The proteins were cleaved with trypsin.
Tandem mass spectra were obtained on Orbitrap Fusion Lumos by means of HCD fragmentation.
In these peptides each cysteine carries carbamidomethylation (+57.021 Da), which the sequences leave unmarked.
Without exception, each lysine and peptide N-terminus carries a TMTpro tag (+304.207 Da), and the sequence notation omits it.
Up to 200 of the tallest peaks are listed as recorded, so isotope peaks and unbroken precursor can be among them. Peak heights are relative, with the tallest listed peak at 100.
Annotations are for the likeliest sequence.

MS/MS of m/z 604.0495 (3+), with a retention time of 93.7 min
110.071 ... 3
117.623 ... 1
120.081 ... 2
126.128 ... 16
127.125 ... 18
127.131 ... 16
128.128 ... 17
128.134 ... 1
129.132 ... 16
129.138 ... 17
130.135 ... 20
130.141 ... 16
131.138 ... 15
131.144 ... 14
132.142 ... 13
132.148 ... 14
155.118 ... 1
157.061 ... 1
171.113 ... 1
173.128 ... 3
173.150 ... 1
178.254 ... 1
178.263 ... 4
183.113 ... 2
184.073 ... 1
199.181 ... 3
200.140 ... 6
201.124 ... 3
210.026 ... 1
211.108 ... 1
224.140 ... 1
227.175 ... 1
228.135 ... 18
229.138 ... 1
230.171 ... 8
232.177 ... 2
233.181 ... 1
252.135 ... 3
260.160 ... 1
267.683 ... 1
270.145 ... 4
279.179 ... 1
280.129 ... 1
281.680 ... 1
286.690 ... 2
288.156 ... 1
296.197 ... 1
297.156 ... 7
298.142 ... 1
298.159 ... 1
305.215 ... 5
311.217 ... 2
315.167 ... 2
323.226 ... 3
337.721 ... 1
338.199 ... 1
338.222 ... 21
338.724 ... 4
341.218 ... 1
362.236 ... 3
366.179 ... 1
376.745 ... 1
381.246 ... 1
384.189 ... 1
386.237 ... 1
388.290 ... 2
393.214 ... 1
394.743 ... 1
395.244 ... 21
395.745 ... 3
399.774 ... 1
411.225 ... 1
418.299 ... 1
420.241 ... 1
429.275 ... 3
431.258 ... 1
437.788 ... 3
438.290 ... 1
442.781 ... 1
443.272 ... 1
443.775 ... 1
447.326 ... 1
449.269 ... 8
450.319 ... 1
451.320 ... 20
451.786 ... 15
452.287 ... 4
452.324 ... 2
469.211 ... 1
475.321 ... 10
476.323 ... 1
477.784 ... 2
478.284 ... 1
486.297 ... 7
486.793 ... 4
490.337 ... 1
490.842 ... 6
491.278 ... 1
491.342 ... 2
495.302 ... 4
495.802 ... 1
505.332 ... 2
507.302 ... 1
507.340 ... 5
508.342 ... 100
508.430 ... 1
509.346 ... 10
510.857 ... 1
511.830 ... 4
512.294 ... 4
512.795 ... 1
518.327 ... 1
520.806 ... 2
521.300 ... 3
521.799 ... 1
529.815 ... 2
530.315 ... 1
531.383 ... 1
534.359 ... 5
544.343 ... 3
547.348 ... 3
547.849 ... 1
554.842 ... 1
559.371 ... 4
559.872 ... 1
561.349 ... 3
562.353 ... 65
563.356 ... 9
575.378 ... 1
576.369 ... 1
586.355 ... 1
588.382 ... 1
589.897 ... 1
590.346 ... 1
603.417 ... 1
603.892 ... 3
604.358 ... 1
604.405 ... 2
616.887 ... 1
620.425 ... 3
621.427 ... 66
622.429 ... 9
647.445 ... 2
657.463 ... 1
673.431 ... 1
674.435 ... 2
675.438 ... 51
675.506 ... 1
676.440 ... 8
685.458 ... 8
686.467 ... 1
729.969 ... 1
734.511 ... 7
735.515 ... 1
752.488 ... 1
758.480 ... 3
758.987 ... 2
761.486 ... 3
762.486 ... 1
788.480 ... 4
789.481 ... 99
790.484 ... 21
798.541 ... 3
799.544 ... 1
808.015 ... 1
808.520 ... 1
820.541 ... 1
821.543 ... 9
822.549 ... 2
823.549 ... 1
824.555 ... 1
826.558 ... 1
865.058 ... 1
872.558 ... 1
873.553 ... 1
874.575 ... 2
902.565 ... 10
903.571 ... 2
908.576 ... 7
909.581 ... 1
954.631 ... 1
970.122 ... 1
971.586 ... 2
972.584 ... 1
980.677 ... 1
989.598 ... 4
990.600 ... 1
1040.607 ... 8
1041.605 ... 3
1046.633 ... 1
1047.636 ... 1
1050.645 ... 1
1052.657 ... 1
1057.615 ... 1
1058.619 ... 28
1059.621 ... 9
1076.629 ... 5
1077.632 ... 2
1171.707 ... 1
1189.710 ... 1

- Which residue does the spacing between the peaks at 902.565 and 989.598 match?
  Delta = 87.033; match: serine (S) (residue mass 87.032).

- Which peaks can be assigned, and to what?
  451.32,y1 +K
508.34,y2 +G
621.43,y3 +I
311.22,y3 2+
734.51,y4 +I
821.54,y5 +S
908.58,y6 +S
362.24,b1 +G
449.27,b2 +S
562.35,b3 +I
675.44,b4 +I
789.48,b5 +N
902.57,b6 +I
989.60,b7 +S
1076.63,b8 +S
1189.71,b9 +I
603.42,y3-H2O
431.26,b2-H2O
544.34,b3-H2O
971.59,b7-H2O
1058.62,b8-H2O
1171.71,b9-H2O
534.36,a3
647.45,a4
761.49,a5
874.58,a6
171.11,int(IG)
173.13,int(SI-CO)
183.11,int(SI-H2O)
199.18,int(II-CO)
200.14,int(IN-CO)
201.12,int(SI)
227.18,int(II)
228.14,int(IN)
270.15,int(ISS-H2O)
288.16,int(ISS)
297.16,int(NIS-H2O)
315.17,int(NIS)
341.22,int(IIN)
305.22,tag ion
126.13,reporter
127.13,reporter
127.13,reporter
128.13,reporter
128.13,reporter
129.13,reporter
129.14,reporter
130.14,reporter
130.14,reporter
131.14,reporter
131.14,reporter
132.14,reporter
132.15,reporter
229.14,int(IN) isotope
298.16,int(NIS-H2O) isotope
452.32,y1 isotope
509.35,y2 isotope
563.36,b3 isotope
622.43,y3 isotope
676.44,b4 isotope
735.52,y4 isotope
762.49,a5 isotope
790.48,b5 isotope
822.55,y5 isotope
823.55,y5 2nd isotope
824.56,y5 3rd isotope
903.57,b6 isotope
909.58,y6 isotope
972.58,b7-H2O isotope
990.60,b7 isotope
1059.62,b8-H2O isotope
1077.63,b8 isotope

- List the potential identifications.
  GSIINISSIIGK
Certainty: 99%
Runners-up: none
Likely interfering peptide: GIPILVGLLDHPKK (4+), giving b2 475.32, b4 685.46, b5 798.54, b7 954.63, y3 980.68